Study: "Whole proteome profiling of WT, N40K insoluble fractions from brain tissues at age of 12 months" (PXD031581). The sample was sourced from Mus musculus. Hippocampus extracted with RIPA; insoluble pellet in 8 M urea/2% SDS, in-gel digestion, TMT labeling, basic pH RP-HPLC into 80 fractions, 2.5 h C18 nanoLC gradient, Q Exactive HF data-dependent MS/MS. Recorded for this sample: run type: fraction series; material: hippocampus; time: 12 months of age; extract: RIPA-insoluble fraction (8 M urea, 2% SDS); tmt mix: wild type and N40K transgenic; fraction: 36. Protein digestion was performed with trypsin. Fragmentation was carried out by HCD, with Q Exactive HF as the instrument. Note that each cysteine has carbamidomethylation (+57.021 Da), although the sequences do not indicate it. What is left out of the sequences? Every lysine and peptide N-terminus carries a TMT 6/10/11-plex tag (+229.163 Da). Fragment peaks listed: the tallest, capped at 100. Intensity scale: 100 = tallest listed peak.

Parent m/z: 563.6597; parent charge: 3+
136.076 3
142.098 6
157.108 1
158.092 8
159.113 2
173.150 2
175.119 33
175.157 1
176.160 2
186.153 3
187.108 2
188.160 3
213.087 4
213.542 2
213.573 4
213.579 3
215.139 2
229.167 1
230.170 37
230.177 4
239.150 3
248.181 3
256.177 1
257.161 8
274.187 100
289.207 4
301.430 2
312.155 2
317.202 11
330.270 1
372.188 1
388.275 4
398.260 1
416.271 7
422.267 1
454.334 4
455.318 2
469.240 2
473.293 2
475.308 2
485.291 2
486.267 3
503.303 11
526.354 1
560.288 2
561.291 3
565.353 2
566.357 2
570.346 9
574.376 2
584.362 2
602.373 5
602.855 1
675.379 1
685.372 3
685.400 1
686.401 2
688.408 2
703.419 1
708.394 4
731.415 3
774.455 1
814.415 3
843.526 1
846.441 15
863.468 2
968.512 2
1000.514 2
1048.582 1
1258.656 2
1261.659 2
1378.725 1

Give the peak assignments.
y1 +R at 175.119; y2 +V at 274.187; y4 +PD at 486.267; y5 +K at 843.526; y5++ at 422.267; b1 +S at 317.202; b2 +V at 416.271; b3 +S at 503.303; b4 +V at 602.373; b5 +E at 731.415; b6 +D at 846.441; b9++ +KPD at 708.394; y1-H2O at 157.108; y1-NH3 at 158.092; y2-H2O at 256.177; y2-NH3 at 257.161; y3-NH3 at 372.188; y4-NH3 at 469.240; b2-H2O at 398.260; b3-H2O at 485.291; b4-H2O at 584.362; a1 at 289.207; a2 at 388.275; a3 at 475.308; a4 at 574.376; a5 at 703.419; internal VS-CO at 159.113; internal VS at 187.108; internal PD at 213.087; internal PDV at 312.155; internal KP at 455.318; internal DK at 473.293; internal DKP at 570.346; internal DKPD at 685.372; cleaved tag at 230.170

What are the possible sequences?
SVSVEDKPDVR
Confidence: firm

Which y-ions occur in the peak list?
y1, y2, y4 and y5.

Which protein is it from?
Stonin-2 (Ston2, Q8BZ60), residues 846 to 856.

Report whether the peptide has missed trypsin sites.
Missed sites: 0.